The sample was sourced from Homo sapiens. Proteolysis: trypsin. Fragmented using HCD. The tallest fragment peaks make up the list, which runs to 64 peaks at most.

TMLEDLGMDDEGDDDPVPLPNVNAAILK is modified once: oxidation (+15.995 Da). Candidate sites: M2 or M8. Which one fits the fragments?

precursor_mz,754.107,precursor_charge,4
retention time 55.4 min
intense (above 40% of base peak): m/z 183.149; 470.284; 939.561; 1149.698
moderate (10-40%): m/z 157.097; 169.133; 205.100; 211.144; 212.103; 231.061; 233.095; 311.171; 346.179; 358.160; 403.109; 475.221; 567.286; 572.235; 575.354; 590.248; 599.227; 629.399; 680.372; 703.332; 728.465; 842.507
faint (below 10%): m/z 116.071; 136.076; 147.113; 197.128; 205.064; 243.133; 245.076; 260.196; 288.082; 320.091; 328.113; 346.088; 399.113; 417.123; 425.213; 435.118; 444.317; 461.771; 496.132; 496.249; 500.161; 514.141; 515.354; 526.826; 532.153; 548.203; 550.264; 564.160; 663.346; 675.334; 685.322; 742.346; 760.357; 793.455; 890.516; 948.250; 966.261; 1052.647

The modification is assigned to M8: TMLEDLGM[+15.9949]DDEGDDDPVPLPNVNAAILK. Checked against b2 at 233.095, b3 at 346.179 and b5 at 590.248: M8 fits, no fit for M2.

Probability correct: 0.99
Annotated peaks: y1 (147.11); int(PV-CO) (169.13); int(PL-CO) (183.15); int(PV) (197.13); int(GM[+15.9949]) (205.06); a2 (205.10); int(PL) (211.14); int(PN) (212.10); int(DD) (231.06); b2 (233.10); int(LE) (243.13); int(ED) (245.08); y2 (260.20); int(GDD) (288.08); int(PNV) (311.17); int(GM[+15.9949]D) (320.09); int(DDP) (328.11); int(DDD) (346.09); b3 (346.18); int(LED) (358.16); int(GDDD) (403.11); int(DDEG) (417.12); int(PNVN) (425.21); int(GM[+15.9949]DD) (435.12); y4 (444.32); y9-NH3++ (461.77); y9++ (470.28); b4 (475.22); int(PNVNA) (496.25); y5 (515.35); y10++ (526.83); int(PNVNAA) (567.29); b5-H2O (572.24); y11++ (575.35); b5 (590.25); y6 (629.40); a6 (675.33); b6-H2O (685.32); b6 (703.33); y7 (728.47); b7-H2O (742.35); b7 (760.36); y8 (842.51); y9 (939.56); y10 (1052.65); y11 (1149.70)